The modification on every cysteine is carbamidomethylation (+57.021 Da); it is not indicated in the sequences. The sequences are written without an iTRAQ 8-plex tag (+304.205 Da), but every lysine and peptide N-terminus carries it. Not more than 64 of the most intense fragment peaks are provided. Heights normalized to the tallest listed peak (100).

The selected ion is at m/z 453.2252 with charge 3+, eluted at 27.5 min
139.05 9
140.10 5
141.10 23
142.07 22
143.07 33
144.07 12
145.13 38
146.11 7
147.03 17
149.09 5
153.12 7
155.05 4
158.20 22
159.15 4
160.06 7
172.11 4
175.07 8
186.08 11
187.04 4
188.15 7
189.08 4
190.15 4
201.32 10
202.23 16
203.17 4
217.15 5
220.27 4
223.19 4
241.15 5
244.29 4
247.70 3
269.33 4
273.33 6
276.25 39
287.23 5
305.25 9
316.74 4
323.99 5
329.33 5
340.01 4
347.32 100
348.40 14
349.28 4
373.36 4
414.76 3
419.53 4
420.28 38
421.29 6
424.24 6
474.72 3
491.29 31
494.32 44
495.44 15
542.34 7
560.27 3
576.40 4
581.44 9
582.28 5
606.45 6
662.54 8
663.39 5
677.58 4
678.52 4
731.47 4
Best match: DAN[Deamidated]GNSFATR
Posterior probability: 0.98
Other possibilities: none
Elemental formula: C49[13C]7H88N17[15N]O21
Monoisotopic mass: 1356.6577 Da
Precursor mass error: -2.9 ppm
Bond coverage: 7 of 9
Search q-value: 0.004
Measured neutral mass: 1356.654 Da
Marked peaks: y1-NH3 = 158.20 | y1 = 175.07 | y2 = 276.25 | y3 = 347.32 | b1 = 420.28 | b1+i = 421.29 | b2 = 491.29 | y4 = 494.32 | y4+i = 495.44 | y5 = 581.44

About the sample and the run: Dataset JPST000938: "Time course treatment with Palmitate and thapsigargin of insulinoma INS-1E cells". The sample was taken from Rattus rattus. Conditions of this sample: material: INS-1E insulinoma cells; strain: INS-1E. Protease for the digest: trypsin. The measurements used LTQ Orbitrap Velos as the mass spectrometer and CID for fragmentation. Low-resolution MS/MS; allow 0.5 m/z on fragment masses.